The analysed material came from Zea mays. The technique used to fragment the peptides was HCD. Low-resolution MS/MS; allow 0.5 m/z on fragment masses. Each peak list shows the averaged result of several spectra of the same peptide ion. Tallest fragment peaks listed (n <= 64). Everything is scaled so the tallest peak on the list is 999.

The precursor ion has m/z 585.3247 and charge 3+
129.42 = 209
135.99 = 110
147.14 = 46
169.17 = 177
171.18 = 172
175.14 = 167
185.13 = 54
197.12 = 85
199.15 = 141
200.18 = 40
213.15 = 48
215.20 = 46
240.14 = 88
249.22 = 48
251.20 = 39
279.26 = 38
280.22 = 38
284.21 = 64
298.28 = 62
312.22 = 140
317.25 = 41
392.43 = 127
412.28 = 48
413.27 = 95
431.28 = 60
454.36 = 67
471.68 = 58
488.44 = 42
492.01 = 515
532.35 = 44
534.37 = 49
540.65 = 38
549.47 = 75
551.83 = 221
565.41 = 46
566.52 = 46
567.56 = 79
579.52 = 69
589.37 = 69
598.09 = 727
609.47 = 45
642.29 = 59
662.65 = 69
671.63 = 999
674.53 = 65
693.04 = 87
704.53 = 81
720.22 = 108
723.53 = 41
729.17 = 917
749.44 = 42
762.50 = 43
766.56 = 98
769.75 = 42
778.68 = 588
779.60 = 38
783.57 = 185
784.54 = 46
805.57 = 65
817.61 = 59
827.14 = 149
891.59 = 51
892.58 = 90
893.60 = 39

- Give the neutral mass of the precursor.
  Applying (m/z − 1.00728) × 3 yields 1752.952 Da.

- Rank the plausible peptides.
    TPVDFPDAKPEILRR (99%)

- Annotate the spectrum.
  - 175.14: y1
- 783.57: y6
- 392.43: y6++
- 492.01: y8++
- 549.47: y9++
- 598.09: y10++
- 671.63: y11++
- 729.17: y12++
- 778.68: y13++
- 827.14: y14++
- 551.83: y14+++
- 199.15: b2
- 298.28: b3
- 413.27: b4
- 766.56: y6-NH3
- 280.22: b3-H2O
- 171.18: a2
- 784.54: y6 iso1

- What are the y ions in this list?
  y1, y6, y8, y9, y10, y11, y12, y13 and y14.

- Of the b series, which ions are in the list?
  b2, b3 and b4.

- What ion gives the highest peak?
  m/z 671.63, ion y11++, the last 11 residues (FPDAKPEILRR), charge 2+.